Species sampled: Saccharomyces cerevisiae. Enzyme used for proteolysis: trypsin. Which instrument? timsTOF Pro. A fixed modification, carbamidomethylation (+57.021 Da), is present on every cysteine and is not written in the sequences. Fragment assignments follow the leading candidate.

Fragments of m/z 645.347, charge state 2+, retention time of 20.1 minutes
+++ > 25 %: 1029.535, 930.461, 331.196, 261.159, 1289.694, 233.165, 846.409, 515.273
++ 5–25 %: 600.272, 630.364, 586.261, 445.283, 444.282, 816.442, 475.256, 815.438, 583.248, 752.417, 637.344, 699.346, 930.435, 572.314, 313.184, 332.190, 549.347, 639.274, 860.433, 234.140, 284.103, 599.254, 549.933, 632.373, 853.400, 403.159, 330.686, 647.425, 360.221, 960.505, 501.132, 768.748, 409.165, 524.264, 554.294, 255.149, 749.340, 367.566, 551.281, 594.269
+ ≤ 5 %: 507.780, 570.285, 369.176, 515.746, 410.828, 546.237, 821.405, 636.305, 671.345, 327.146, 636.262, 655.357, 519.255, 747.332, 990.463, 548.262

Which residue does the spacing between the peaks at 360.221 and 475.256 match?
The peaks are 115.035 apart, matching aspartate (D) with residue mass 115.027.

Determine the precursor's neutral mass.
The value is 1288.679 Da, the product of (m/z − 1.00728) and 2.

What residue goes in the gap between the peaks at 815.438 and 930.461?
The observed gap, 115.023, agrees with the residue mass of aspartate (D), 115.027.

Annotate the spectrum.
233.165  a2
234.140  y2
261.159  b2
313.184  y3-H2O
331.196  y3
360.221  b3
444.282  y4
475.256  b4
515.273  y9^2
630.364  y5
815.438  y7
816.442  y7 isotope
846.409  b7
930.461  y8
1029.535  y9

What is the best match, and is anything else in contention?
- FIVDGQWLPSK [near certain]